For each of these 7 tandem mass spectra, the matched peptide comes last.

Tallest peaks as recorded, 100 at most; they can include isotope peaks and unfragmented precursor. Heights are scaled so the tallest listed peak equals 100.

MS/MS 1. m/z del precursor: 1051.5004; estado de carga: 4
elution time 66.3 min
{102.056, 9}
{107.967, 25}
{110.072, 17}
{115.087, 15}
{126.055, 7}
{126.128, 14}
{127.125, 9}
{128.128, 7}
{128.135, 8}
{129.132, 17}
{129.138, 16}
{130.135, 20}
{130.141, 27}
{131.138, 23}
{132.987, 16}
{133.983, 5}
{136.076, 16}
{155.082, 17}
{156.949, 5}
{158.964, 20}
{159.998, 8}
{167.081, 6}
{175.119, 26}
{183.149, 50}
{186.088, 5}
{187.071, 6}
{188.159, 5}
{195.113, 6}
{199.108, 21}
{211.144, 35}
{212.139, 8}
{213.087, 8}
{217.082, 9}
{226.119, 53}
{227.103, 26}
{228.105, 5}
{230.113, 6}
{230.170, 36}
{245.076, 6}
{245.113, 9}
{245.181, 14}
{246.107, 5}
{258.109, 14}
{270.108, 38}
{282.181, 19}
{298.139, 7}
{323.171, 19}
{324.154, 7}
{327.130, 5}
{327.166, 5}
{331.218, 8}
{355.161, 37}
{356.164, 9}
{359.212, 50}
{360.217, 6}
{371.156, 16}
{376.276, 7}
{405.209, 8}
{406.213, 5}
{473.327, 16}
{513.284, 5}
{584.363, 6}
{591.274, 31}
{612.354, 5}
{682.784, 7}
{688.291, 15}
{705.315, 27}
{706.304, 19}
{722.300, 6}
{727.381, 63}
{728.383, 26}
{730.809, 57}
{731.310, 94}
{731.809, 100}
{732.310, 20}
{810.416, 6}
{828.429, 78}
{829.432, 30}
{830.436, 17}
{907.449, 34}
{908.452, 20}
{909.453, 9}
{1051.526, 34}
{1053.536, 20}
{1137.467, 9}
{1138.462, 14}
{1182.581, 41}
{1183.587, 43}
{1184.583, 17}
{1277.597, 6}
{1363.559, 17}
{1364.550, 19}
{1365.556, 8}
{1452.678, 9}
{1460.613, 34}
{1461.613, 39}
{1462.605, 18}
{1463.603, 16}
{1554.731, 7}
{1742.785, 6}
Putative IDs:
#1 [TMT6plex]-EPGVDTPQEPGDTPPQGPTSLEPLAPPESTEDNGETER with an M+3 precursor: high
PTMs: a TMT 6/10/11-plex tag on the N-terminus | Matched intensity: 66% | Bond coverage: 14 of 37 | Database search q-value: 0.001 | Species: Mus musculus | Residues whose order the peaks leave open: P2-G3, P7-Q8, P10-A25, P27-E28, S29-D32, G34-E35, T36-E37
Explained peaks:
- 175.119: y1
- 405.209: y3
- 591.274: y5
- 705.315: y6
- 1137.467: y10
- 1363.559: y12
- 1460.613: y13
- 730.809: y13^2
- 359.212: b1
- 513.284: b3
- 612.354: b4
- 727.381: b5
- 828.429: b6
- 1053.536: b8
- 1182.581: b9
- 688.291: y6-NH3
- 722.300: y13-NH3^2
- 810.416: b6-H2O
- 331.218: a1
- 584.363: a4
- 270.108: int. PGD
- 282.181: int. PLA
- 323.171: int. PPQ
- 324.154: int. PPE
- 327.166: int. TPQ
- 355.161: int. PQE
- 371.156: int. PGDT
- 102.056: Imm-E
- 230.170: intact tag
- 126.128: reporter ion
- 127.125: reporter ion
- 128.128: reporter ion
- 128.135: reporter ion
- 129.132: reporter ion
- 129.138: reporter ion
- 130.135: reporter ion
- 130.141: reporter ion
- 131.138: reporter ion
- 356.164: int. PQE+i
- 360.217: b1+i
- 728.383: b5+i
- 731.310: y13^2+i
- 731.809: y13^2+2i
- 732.310: y13^2+3i
- 829.432: b6+i
- 830.436: b6+2i
- 1138.462: y10+i
- 1183.587: b9+i
- 1184.583: b9+2i
- 1461.613: y13+i
- 1462.605: y13+2i
- 1463.603: y13+3i

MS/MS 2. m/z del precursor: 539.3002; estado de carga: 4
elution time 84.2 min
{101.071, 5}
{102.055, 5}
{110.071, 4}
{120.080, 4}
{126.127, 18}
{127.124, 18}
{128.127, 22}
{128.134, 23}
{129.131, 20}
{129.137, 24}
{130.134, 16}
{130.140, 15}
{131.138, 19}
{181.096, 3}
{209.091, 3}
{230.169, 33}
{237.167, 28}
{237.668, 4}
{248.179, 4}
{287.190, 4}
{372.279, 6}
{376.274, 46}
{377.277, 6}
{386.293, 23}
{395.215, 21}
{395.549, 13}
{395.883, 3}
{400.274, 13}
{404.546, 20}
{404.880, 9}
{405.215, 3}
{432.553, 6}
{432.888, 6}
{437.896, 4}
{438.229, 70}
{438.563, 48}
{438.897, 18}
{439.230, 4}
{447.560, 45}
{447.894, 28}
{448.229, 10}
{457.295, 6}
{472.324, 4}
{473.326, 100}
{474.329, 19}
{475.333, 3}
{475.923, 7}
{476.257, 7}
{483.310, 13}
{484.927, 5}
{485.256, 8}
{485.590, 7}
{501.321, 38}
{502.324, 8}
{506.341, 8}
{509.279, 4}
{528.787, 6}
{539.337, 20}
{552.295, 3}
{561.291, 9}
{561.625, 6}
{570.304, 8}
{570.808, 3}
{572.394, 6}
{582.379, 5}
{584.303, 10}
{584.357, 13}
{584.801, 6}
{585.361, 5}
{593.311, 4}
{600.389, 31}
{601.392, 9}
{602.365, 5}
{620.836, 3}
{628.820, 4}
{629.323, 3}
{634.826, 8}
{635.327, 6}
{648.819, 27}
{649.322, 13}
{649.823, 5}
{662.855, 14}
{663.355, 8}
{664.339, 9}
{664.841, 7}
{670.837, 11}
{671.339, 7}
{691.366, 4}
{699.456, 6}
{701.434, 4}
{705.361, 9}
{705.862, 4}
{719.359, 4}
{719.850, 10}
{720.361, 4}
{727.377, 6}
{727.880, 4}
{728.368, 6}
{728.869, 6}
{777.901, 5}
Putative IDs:
#1 [TMT6plex]-GLTVVQAFQELVEPK[TMT6plex] with a calcium ion in place of two protons (+37.947 Da); the site is not settled: high
Species: Mus musculus
Explained peaks:
- 376.274: y1
- 473.326: y2
- 237.167: y2^2
- 602.365: y3
- 701.434: y4
- 628.820: y8^2
- 664.339: y9^2
- 728.368: y10^2
- 777.901: y11^2
- 287.190: b1
- 400.274: b2
- 501.321: b3
- 600.389: b4
- 699.456: b5
- 584.357: y3-H2O
- 719.359: y10-H2O^2
- 719.850: y10-NH3^2
- 483.310: b3-H2O
- 582.379: b4-H2O
- 372.279: a2
- 572.394: a4
- 101.071: Imm-Q
- 102.055: Imm-E
- 120.080: Imm-F
- 230.169: intact tag
- 126.127: reporter ion
- 127.124: reporter ion
- 128.127: reporter ion
- 128.134: reporter ion
- 129.131: reporter ion
- 129.137: reporter ion
- 130.134: reporter ion
- 130.140: reporter ion
- 131.138: reporter ion
- 237.668: y2^2+i
- 377.277: y1+i
- 474.329: y2+i
- 475.333: y2+2i
- 502.324: b3+i
- 585.361: y3-H2O+i
- 601.392: b4+i
- 629.323: y8^2+i
- 664.841: y9^2+i
- 728.869: y10^2+i

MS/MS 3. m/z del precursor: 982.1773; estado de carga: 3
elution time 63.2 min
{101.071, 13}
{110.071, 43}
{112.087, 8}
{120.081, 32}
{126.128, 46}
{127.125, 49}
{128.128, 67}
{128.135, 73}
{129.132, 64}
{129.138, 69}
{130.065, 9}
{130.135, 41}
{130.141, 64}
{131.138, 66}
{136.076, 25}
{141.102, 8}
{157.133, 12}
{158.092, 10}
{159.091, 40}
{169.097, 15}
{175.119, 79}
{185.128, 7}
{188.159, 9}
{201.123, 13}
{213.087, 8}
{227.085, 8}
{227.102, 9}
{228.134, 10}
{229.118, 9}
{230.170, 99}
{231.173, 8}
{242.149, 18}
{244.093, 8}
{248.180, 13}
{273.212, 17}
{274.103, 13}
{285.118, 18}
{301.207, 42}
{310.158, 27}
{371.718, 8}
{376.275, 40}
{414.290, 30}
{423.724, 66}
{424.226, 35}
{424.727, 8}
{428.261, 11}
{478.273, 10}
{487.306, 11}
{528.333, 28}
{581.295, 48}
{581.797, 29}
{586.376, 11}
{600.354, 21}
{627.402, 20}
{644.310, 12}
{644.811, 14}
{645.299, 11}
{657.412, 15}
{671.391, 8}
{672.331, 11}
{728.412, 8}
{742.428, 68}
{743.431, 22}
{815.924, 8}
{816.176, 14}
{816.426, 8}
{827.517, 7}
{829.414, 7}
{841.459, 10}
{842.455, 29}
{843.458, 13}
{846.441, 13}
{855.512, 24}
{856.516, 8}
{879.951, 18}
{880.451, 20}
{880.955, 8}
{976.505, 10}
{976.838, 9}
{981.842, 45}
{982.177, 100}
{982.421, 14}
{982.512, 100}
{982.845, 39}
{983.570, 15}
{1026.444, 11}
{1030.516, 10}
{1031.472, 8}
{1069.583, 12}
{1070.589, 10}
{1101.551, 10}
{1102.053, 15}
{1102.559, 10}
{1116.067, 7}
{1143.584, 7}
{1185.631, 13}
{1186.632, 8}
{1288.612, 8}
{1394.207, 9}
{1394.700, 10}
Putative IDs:
#1 [TMT6plex]-AINVDLQSDAALQVDISDALSERDR with an M+1 precursor: very high
PTMs: a TMT 6/10/11-plex tag on the N-terminus | Matched intensity: 70% | Bond coverage: 10 of 24 | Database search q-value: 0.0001 | Species: Mus musculus | Residues whose order the peaks leave open: Q7-D9, A10-D15, I16-D18, A19-D24
Explained peaks:
- 175.119: y1
- 846.441: y7
- 423.724: y7^2
- 581.295: y10^2
- 879.951: y16^2
- 1101.551: y20^2
- 301.207: b1
- 414.290: b2
- 528.333: b3
- 627.402: b4
- 742.428: b5
- 855.512: b6
- 1185.631: b9
- 158.092: y1-NH3
- 644.310: y5-H2O
- 645.299: y5-NH3
- 829.414: y7-NH3
- 1031.472: y9-NH3
- 273.212: a1
- 827.517: a6
- 981.842: precursor^3
- 274.103: int. SDA
- 101.071: Imm-Q
- 112.087: Imm-R-NH3
- 230.170: intact tag
- 126.128: reporter ion
- 127.125: reporter ion
- 128.128: reporter ion
- 128.135: reporter ion
- 129.132: reporter ion
- 129.138: reporter ion
- 130.135: reporter ion
- 130.141: reporter ion
- 131.138: reporter ion
- 231.173: intact tag+i
- 424.226: y7^2+i
- 424.727: y7^2+2i
- 581.797: y10^2+i
- 743.431: b5+i
- 856.516: b6+i
- 880.451: y16^2+i
- 880.955: y16^2+2i
- 982.177: precursor^3+i
- 982.512: precursor^3+2i
- 982.845: precursor^3+3i
- 1102.053: y20^2+i
- 1102.559: y20^2+2i
- 1186.632: b9+i

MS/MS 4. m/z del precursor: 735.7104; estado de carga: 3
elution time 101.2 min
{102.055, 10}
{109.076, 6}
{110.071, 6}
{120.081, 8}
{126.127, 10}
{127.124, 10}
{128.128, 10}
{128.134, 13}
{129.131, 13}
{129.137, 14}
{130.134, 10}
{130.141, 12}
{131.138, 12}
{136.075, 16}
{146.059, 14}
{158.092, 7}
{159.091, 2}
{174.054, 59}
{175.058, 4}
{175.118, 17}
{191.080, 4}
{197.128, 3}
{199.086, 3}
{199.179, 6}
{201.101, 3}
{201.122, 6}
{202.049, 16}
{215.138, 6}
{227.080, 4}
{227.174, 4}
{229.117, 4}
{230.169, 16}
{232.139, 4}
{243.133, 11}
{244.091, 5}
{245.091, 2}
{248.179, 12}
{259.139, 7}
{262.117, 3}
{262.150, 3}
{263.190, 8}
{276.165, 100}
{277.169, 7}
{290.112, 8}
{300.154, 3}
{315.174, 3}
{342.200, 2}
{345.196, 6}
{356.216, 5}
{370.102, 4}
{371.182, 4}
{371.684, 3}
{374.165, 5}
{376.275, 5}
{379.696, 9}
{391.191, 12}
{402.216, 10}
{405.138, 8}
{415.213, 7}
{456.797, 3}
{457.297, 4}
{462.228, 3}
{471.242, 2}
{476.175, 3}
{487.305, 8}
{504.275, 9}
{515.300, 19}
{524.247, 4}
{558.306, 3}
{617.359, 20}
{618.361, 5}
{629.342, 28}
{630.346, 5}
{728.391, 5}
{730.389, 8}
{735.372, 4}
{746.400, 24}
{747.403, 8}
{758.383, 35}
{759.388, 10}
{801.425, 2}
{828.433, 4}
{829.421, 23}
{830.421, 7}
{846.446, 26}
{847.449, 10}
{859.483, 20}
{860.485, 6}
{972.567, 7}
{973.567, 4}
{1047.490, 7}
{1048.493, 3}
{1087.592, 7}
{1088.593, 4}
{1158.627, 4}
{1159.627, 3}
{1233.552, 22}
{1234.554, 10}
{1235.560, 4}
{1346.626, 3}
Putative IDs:
#1 [TMT6plex]-DGLNEAW[Dioxidation]ADLLELIDTR: high
PTMs: a TMT 6/10/11-plex tag on the N-terminus and dioxidation on W7 | Matched intensity: 72% | Bond coverage: 16 of 16 | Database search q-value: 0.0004 | Species: Mus musculus | Residues whose order the peaks leave open: none
Explained peaks:
- 175.118: y1
- 276.165: y2
- 391.191: y3
- 504.275: y4
- 617.359: y5
- 746.400: y6
- 859.483: y7
- 972.567: y8
- 1087.592: y9
- 1158.627: y10
- 345.196: b1
- 402.216: b2
- 515.300: b3
- 629.342: b4
- 758.383: b5
- 829.421: b6
- 1047.490: b7
- 1233.552: b9
- 1346.626: b10
- 158.092: y1-NH3
- 259.139: y2-NH3
- 374.165: y3-NH3
- 728.391: y6-H2O
- 487.305: a3
- 730.389: a5
- 801.425: a6
- 199.179: int. LL-CO
- 201.122: int. DL-CO
- 215.138: int. LE-CO
- 227.174: int. LL
- 229.117: int. DL
- 243.133: int. LE
- 244.091: int. NE
- 262.117: int. AW[Dioxidation]-CO
- 290.112: int. AW[Dioxidation]
- 300.154: int. ADL
- 342.200: int. DLL
- 356.216: int. LLE
- 405.138: int. W[Dioxidation]AD
- 471.242: int. DLLE
- 476.175: int. AW[Dioxidation]AD
- 102.055: Imm-E
- 159.091: Imm-W
- 230.169: intact tag
- 126.127: reporter ion
- 127.124: reporter ion
- 128.128: reporter ion
- 128.134: reporter ion
- 129.131: reporter ion
- 129.137: reporter ion
- 130.134: reporter ion
- 130.141: reporter ion
- 131.138: reporter ion
- 277.169: y2+i
- 618.361: y5+i
- 630.346: b4+i
- 747.403: y6+i
- 759.388: b5+i
- 830.421: b6+i
- 860.485: y7+i
- 973.567: y8+i
- 1048.493: b7+i
- 1088.593: y9+i
- 1159.627: y10+i
- 1234.554: b9+i
- 1235.560: b9+2i

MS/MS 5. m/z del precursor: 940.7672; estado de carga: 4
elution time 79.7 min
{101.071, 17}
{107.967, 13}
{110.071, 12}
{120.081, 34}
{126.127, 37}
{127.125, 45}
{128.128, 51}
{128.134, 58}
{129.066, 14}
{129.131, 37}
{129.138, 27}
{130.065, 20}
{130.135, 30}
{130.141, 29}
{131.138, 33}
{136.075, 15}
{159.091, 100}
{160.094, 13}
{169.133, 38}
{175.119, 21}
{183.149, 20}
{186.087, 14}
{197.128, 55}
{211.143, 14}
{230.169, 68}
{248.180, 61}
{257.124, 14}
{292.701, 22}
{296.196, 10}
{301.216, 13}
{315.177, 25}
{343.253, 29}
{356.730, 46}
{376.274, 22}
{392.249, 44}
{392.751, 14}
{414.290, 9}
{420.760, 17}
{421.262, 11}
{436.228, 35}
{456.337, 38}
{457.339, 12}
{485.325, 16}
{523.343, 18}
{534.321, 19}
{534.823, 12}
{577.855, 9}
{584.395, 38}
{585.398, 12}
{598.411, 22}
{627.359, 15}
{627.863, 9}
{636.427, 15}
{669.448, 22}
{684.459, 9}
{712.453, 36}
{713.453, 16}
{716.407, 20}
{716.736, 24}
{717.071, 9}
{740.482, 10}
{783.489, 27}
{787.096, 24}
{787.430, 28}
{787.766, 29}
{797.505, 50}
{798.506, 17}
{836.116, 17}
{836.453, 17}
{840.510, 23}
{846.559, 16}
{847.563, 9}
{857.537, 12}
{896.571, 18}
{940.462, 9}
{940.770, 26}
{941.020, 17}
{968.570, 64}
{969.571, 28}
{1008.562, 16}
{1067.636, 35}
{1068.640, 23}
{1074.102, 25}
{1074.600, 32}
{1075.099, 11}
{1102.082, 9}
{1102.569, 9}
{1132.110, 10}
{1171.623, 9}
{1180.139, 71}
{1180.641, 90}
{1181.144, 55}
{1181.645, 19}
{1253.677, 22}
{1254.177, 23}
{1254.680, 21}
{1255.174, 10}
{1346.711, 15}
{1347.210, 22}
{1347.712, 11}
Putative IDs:
#1 [TMT6plex]-IIQQAGQVWFPDSAFK[TMT6plex]TYQAIK[TMT6plex]DFNR with an M+1 precursor: very high
PTMs: a TMT 6/10/11-plex tag on the N-terminus, a TMT 6/10/11-plex tag on K16 and a TMT 6/10/11-plex tag on K22 | Matched intensity: 66% | Bond coverage: 13 of 25 | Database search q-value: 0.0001 | Species: Mus musculus | Residues whose order the peaks leave open: P11-D12, S13-D23, F24-N25
Explained peaks:
- 175.119: y1
- 436.228: y3
- 1074.102: y14^2
- 716.407: y14^3
- 1180.139: y16^2
- 787.096: y16^3
- 1253.677: y17^2
- 836.116: y17^3
- 1346.711: y18^2
- 343.253: b1
- 456.337: b2
- 584.395: b3
- 712.453: b4
- 783.489: b5
- 840.510: b6
- 968.570: b7
- 1067.636: b8
- 1171.623: y16-NH3^2
- 684.459: a4
- 129.066: int. AG
- 186.087: int. GQ
- 257.124: int. QQ
- 101.071: Imm-Q
- 120.081: Imm-F
- 136.075: Imm-Y
- 159.091: Imm-W
- 230.169: intact tag
- 126.127: reporter ion
- 127.125: reporter ion
- 128.128: reporter ion
- 128.134: reporter ion
- 129.131: reporter ion
- 129.138: reporter ion
- 130.135: reporter ion
- 130.141: reporter ion
- 131.138: reporter ion
- 160.094: Imm-W+i
- 457.339: b2+i
- 585.398: b3+i
- 713.453: b4+i
- 716.736: y14^3+i
- 717.071: y14^3+2i
- 787.430: y16^3+i
- 787.766: y16^3+2i
- 836.453: y17^3+i
- 969.571: b7+i
- 1068.640: b8+i
- 1074.600: y14^2+i
- 1075.099: y14^2+2i
- 1180.641: y16^2+i
- 1181.144: y16^2+2i
- 1181.645: y16^2+3i
- 1254.177: y17^2+i
- 1254.680: y17^2+2i
- 1255.174: y17^2+3i
- 1347.210: y18^2+i
- 1347.712: y18^2+2i

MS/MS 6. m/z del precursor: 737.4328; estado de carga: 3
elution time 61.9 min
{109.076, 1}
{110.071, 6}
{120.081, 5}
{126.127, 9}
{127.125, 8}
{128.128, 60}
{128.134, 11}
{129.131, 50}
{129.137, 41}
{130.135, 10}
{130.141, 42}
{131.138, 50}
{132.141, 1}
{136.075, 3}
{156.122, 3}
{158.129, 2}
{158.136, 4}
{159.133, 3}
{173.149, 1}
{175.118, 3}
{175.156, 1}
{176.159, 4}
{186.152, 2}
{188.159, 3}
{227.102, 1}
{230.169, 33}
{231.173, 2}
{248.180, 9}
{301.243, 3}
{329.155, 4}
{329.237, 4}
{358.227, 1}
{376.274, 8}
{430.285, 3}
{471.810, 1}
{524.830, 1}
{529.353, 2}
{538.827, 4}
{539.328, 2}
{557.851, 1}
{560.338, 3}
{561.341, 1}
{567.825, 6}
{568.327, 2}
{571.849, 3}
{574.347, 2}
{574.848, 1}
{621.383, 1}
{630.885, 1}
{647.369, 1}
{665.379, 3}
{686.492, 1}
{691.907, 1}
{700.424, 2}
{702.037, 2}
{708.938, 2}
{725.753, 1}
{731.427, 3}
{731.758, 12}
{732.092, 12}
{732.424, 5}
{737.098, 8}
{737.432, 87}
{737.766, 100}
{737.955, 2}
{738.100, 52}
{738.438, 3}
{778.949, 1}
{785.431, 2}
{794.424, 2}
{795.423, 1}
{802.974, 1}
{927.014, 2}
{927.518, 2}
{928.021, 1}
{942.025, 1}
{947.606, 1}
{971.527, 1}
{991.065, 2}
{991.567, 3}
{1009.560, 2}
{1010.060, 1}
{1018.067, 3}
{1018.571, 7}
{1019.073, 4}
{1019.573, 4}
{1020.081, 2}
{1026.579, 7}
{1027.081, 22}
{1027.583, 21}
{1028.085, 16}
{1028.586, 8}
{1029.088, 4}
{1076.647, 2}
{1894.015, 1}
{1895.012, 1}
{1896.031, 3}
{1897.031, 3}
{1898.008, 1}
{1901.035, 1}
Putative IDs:
#1 [TMT6plex]-VK[TMT6plex]FNEALRESW[Oxidation]K[TMT6plex]: high
PTMs: a TMT 6/10/11-plex tag on the N-terminus, a TMT 6/10/11-plex tag on K2, oxidation on W11 and a TMT 6/10/11-plex tag on K12 | Matched intensity: 76% | Bond coverage: 9 of 11 | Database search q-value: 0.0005 | Residues whose order the peaks leave open: F3-N4, S10-W11
Explained peaks:
- 376.274: y1
- 665.379: y3
- 794.424: y4
- 567.825: y7^2
- 329.237: b1
- 686.492: b2
- 947.606: b4
- 1076.647: b5
- 538.827: b5^2
- 574.347: b6^2
- 630.885: b7^2
- 708.938: b8^2
- 560.338: y2-H2O
- 647.369: y3-H2O
- 700.424: b8-NH3^2
- 301.243: a1
- 731.427: precursor-H2O^3
- 731.758: precursor-NH3^3
- 737.432: precursor^3
- 120.081: Imm-F
- 230.169: intact tag
- 126.127: reporter ion
- 127.125: reporter ion
- 128.128: reporter ion
- 128.134: reporter ion
- 129.131: reporter ion
- 129.137: reporter ion
- 130.135: reporter ion
- 130.141: reporter ion
- 131.138: reporter ion
- 132.141: reporter ion+i
- 231.173: intact tag+i
- 539.328: b5^2+i
- 561.341: y2-H2O+i
- 568.327: y7^2+i
- 574.848: b6^2+i
- 732.092: precursor-NH3^3+i
- 732.424: precursor-NH3^3+2i
- 737.766: precursor^3+i
- 738.100: precursor^3+2i
- 738.438: precursor^3+3i
- 795.423: y4+i

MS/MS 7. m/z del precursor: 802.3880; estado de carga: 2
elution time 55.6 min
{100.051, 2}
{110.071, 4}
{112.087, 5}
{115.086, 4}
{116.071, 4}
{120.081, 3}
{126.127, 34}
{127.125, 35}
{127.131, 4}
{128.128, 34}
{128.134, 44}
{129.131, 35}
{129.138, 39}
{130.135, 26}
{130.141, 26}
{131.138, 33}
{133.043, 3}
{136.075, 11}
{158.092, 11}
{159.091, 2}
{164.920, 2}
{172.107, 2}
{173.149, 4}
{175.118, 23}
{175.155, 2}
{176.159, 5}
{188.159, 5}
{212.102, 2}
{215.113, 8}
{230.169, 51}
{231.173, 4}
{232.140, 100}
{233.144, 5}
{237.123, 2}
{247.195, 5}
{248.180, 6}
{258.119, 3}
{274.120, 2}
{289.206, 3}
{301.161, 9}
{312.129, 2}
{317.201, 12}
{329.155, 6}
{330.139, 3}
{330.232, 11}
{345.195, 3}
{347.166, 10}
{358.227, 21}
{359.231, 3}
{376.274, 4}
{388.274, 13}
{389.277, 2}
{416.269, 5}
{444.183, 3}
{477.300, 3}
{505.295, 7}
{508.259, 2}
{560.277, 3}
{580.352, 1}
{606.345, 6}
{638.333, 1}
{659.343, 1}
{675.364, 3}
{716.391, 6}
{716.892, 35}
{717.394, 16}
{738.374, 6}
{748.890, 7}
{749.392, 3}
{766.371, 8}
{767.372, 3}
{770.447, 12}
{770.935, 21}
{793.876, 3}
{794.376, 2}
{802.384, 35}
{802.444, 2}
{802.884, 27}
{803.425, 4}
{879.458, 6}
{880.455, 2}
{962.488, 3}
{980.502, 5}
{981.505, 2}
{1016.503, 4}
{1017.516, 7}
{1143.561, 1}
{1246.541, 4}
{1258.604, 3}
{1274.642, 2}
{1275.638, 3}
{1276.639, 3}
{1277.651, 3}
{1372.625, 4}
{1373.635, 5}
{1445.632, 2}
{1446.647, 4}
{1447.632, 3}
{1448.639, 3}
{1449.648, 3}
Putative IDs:
#1 [TMT6plex]-QFTC[Carbamidomethyl]LTYNN[Deamidated]GR: very high
PTMs: a TMT 6/10/11-plex tag on the N-terminus, carbamidomethylation on C4 and deamidation on N9 | Matched intensity: 73% | Bond coverage: 10 of 10 | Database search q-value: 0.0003 | Species: Mus musculus | Residues whose order the peaks leave open: none
Explained peaks:
- 175.118: y1
- 232.140: y2
- 347.166: y3
- 1246.541: y10
- 358.227: b1
- 505.295: b2
- 606.345: b3
- 766.371: b4
- 879.458: b5
- 980.502: b6
- 1143.561: b7
- 1372.625: b9
- 158.092: y1-NH3
- 215.113: y2-NH3
- 329.155: y3-H2O
- 330.139: y3-NH3
- 444.183: y4-NH3
- 962.488: b6-H2O
- 330.232: a1
- 477.300: a2
- 738.374: a4
- 793.876: precursor-NH3^2
- 802.384: precursor^2
- 274.120: int. C[Carbamidomethyl]L
- 112.087: Imm-R-NH3
- 120.081: Imm-F
- 133.043: Imm-C(cam)
- 136.075: Imm-Y
- 230.169: intact tag
- 126.127: reporter ion
- 127.125: reporter ion
- 127.131: reporter ion
- 128.128: reporter ion
- 128.134: reporter ion
- 129.131: reporter ion
- 129.138: reporter ion
- 130.135: reporter ion
- 130.141: reporter ion
- 131.138: reporter ion
- 231.173: intact tag+i
- 233.144: y2+i
- 359.231: b1+i
- 767.372: b4+i
- 794.376: precursor-NH3^2+i
- 802.884: precursor^2+i
- 880.455: b5+i
- 981.505: b6+i
- 1373.635: b9+i

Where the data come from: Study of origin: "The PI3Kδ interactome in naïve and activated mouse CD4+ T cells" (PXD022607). Taxon: Mus musculus. The digesting enzyme was trypsin. MS instrument: Q Exactive Plus | fragmentation: HCD.